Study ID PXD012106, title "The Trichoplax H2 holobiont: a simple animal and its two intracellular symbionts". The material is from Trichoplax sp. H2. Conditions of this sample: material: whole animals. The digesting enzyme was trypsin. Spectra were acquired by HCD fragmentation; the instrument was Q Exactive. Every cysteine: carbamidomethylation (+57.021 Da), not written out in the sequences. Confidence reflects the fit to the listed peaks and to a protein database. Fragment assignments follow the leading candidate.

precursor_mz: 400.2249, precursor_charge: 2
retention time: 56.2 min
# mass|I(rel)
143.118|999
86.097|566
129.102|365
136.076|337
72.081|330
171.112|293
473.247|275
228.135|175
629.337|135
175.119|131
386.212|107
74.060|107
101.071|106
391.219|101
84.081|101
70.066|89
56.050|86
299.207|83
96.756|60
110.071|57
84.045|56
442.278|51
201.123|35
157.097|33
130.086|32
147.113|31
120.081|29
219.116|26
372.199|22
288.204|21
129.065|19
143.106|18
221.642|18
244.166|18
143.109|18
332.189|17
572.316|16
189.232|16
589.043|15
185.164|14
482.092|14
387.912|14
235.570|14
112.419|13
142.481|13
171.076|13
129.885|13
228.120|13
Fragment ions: a2 = 143.118 | Imm-L/I = 86.097 | int. GV-CO = 129.102 | Imm-V = 72.081 | b2 = 171.112 | y4 = 473.247 | b3 = 228.135 | y6 = 629.337 | y1 = 175.119 | y3 = 386.212 | precursor-H2O 2+ = 391.219 | Imm-P = 70.066 | int. GV = 157.097 | y5 = 572.316 | y4-H2O 2+ = 228.120
Sequence: GLGVSPNR
Confidence in the match: firm
PTMs: none
Elemental formula: C33H58N12O11
Matched intensity: 71%
Bonds covered: 5 of 7
Source protein: Uncharacterized protein (TRIADDRAFT_55173, B3RU66)
Protein positions: 475-482
Observed mass: 798.435 Da